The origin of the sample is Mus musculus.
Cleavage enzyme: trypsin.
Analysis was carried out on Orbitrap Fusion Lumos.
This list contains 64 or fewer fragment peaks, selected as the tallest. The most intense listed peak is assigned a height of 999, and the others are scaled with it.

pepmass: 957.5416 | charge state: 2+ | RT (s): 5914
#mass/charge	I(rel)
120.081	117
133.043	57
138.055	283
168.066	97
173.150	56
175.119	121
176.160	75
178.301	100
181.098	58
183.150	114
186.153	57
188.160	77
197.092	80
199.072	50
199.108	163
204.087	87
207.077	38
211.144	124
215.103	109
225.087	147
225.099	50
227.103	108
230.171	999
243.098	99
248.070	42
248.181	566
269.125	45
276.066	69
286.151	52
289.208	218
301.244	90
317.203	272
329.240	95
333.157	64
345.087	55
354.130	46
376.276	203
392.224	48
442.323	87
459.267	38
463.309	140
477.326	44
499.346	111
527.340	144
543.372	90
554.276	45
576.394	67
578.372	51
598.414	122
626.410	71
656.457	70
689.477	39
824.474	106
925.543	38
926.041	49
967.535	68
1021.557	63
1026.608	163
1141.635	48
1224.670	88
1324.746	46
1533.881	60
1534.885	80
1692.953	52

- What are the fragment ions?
  175.119: y1
459.267: y4
1026.608: y9
1141.635: y10
317.203: b1
527.340: b3
626.410: b4
286.151: y2-NH3
1224.670: y11-CH4SO
1533.881: y14-CH4SO
824.474: b6-CH4SO
289.208: a1
499.346: a3
598.414: a4
925.543: p-CH4SO^2
230.171: tag ion
926.041: p-CH4SO^2 iso1
1534.885: y14-CH4SO iso1

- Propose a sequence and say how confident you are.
  (tmt)-SPLVM(ox)DVLNIQGVQR
Reliability: 0.99

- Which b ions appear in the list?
  b1, b3 and b4.

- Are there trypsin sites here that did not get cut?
  It has none.

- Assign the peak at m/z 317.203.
  The ion at m/z 317.203 is b1, corresponding to the first residue (S), charge 1+.

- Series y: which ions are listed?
  y1, y4, y9 and y10.